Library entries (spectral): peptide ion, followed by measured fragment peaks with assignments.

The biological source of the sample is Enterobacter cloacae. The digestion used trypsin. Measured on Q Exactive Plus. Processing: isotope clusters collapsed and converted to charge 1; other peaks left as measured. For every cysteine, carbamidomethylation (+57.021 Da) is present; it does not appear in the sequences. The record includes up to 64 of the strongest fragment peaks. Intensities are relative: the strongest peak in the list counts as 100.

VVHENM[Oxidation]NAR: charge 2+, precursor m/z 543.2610
84.08=7
101.71=6
110.07=43 <imm(H)>
129.10=17
158.97=7
171.15=22 <a2>
175.12=20 <y1>
205.48=6
209.10=10
230.74=6
246.16=7 <y2>
267.11=7
299.22=7
313.06=9
330.92=6
336.20=9 <b3>
373.06=24
424.70=7
448.15=7
461.73=7 <y8-CH4SO 2+>
466.68=7
491.23=15
493.73=8 <y8 2+>
511.20=8
557.28=10 <y5-CH4SO>
605.27=7
621.28=8 <y5>
686.32=10 <y6-CH4SO>
709.58=7
710.65=7
750.32=18 <y6>
798.94=7
823.38=55 <y7-CH4SO>
866.39=70
887.38=100 <y7>
917.46=68
Posterior probability: 99%

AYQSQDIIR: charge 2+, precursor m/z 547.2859
84.05=28 <imm(Q-NH3)>
84.08=19
86.10=48 <imm(L/I)>
87.06=4
101.07=54 <imm(Q)>
102.06=6
110.07=16
120.08=16
127.09=8
129.07=5
129.10=30
130.09=16
136.08=87 <imm(Y)>
147.11=29
169.13=4
171.08=4
175.12=35 <y1>
181.10=6
187.14=4
198.09=4 <internal QS-H2O>
201.12=4
207.11=97 <a2>
215.14=5
216.10=5 <internal QS>
233.13=7
235.11=18 <b2>
240.10=6
240.15=5
246.18=4
272.17=6
288.20=22 <y2>
292.13=7 <internal YQ>
309.12=3
363.17=5 <b3>
401.29=19 <y3>
428.25=16
442.16=7
452.20=4
470.22=5
514.29=5
515.74=4
516.31=18 <y4>
520.25=7
559.21=21
591.29=5
622.30=6
624.32=6
627.35=4 <y5-NH3>
644.37=19 <y5>
690.31=4
731.41=100 <y6>
753.30=4
759.28=4
831.40=6
841.46=47 <y7-H2O>
842.44=41 <y7-NH3>
859.47=61 <y7>
860.40=4
956.44=12
974.45=3
986.46=18
1004.47=22
1032.49=4
1093.55=32
Posterior probability: 99%